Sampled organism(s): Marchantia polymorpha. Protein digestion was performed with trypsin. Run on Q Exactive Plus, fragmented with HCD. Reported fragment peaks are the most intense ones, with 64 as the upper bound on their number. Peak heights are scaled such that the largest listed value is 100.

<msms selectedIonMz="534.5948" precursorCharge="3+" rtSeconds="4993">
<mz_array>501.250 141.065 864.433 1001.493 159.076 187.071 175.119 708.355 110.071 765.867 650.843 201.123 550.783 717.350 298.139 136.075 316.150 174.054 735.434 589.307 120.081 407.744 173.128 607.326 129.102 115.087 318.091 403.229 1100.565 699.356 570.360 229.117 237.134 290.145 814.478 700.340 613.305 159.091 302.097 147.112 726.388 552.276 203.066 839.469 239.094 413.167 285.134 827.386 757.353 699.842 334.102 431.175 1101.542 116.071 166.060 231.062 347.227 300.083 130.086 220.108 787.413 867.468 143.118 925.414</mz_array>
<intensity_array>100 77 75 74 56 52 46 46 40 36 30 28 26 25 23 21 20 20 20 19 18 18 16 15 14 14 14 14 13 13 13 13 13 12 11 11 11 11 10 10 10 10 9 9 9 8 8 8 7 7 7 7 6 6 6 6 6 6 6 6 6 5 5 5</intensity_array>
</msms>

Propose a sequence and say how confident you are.
ADDSLVHFQWLDR
How sure: secure

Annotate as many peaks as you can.
H immonium 110.071, F immonium 120.081, a2 159.076, W immonium 159.091, SL-CO internal 173.128, y1 175.119, b2 187.071, SL internal 201.123, DS internal 203.066, LD internal 229.117, DD internal 231.062, VH internal 237.134, HF internal 285.134, y2 290.145, DSL-H2O internal 298.139, DDS-H2O internal 300.083, b3 302.097, DSL internal 316.150, DDS internal 318.091, y3 403.229, DDSL internal 431.175, y7 2+ 501.250, y8 2+ 550.783, y4 589.307, y9 2+ 607.326, y10 2+ 650.843, y5-H2O 699.356, y11-NH3 2+ 699.842, y5-NH3 700.340, y11 2+ 708.355, y12-NH3 2+ 757.353, y12 2+ 765.867, y6 864.433, y7 1001.493, y8 1100.565

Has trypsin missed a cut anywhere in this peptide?
None were missed.

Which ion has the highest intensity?
The ion y7 2+ accounts for m/z 501.250: the last 7 residues (HFQWLDR), charge 2+.